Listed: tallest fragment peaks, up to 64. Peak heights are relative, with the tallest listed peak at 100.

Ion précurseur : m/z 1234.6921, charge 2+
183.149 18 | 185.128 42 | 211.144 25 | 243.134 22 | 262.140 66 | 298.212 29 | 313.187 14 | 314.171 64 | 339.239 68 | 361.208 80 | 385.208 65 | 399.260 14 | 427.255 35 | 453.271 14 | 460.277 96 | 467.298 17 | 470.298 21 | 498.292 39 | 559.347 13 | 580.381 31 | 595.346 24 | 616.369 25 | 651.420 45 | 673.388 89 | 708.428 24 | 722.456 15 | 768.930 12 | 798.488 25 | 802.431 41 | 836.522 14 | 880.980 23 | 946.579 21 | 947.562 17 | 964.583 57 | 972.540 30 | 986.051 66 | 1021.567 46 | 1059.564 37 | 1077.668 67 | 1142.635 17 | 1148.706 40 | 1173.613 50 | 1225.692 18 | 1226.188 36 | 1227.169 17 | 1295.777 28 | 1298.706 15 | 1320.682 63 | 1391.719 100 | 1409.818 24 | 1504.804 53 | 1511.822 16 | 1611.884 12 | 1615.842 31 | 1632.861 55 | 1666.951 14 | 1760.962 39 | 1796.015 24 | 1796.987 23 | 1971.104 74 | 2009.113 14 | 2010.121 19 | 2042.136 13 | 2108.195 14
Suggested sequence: LALEAPIKQIAFNSGLEGGVVVDK
ID confidence: near certain, 99%
Modifications: none
Elemental formula: C112H186N28O34
Backbone bonds with an ion: 20 of 23
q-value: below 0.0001
Residues whose order the peaks leave open: L1-A2, G15-L16, D23-K24
Interpreted peaks: y14 1391.72, y4 460.28, y7 673.39, y3 361.21, y19 1971.10, internal PIK 339.24, b10 1077.67, y19 2+ 986.05, y2 262.14, internal ALEA 385.21, internal ALE 314.17, y13 1320.68, b9 964.58, y16 1632.86, y15 1504.80, y12 1173.61, y20 2+ 1021.57, internal PIKQIA 651.42, b2 185.13, y8 802.43, b11 1148.71, y17 1760.96, b5 498.29, y11 1059.56, precursor-NH3 2+ 1226.19, b4 427.26, y16-NH3 1615.84, internal PIKQI 580.38, y10 972.54, b3 298.21, b12 1295.78, y6 616.37, internal PI 211.14, b7 708.43, b6 595.35, b13 1409.82, b17 1796.02, y17 2+ 880.98, internal LE 243.13, a5 470.30, b9-H2O 946.58, b20 isotope 2010.12, internal PI-CO 183.15, precursor-H2O 2+ 1225.69, internal PIKQ 467.30, y22 2+ 1142.64, b9-NH3 947.56, internal QIA 313.19, b16 1666.95, b8 836.52, b21 2108.20, b20 2009.11, a4 399.26, y20 2042.14, y5 559.35, b15-NH3 2+ 768.93

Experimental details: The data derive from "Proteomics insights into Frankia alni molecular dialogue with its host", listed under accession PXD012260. Organism(s): Frankia alni ACN14a. The sample: strain: ACN14a. enzyme=trypsin. The data come from Q Exactive.